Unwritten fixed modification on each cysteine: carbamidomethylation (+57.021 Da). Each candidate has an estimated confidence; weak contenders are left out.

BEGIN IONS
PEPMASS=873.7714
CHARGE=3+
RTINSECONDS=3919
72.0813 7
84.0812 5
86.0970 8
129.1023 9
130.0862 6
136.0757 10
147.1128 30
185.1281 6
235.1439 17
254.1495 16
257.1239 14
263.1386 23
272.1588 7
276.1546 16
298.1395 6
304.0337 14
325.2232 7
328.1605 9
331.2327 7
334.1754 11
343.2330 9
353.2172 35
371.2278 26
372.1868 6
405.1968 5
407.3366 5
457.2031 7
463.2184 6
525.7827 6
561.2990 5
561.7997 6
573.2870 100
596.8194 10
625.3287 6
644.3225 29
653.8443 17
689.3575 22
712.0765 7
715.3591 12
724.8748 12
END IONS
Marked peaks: 147.1128 y1, 276.1546 y2, 405.1968 y3, 573.2870 y5, 644.3225 y6, 715.3591 y7, 185.1281 b2, 272.1588 b3, 371.2278 b4, 129.1023 y1-H2O, 130.0862 y1-NH3, 254.1495 b3-H2O, 353.2172 b4-H2O, 343.2330 a4, 257.1239 int GGAA, 298.1395 int PAE, 72.0813 immonium V, 84.0812 immonium K-NH3, 86.0970 immonium L/I
Possible peptides:
1) LASVPSGGAAPAAAAGGAAAGGAAEAAPAEEK - highly likely
PTMs: none
Elemental formula: C110H179N33O41
Precursor mass error: -0.5 ppm
Intensity explained: 62%

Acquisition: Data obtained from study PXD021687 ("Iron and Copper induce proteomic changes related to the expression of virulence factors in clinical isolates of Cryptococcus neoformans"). Sample organism: Cryptococcus neoformans VNI. Sample conditions: strain: clinical isolate 2807 (VNI); material: cytoplasmic protein extract of yeast cells; medium: minimal medium. Proteolysis was carried out with trypsin. Mass spectrometer used: Q Exactive HF.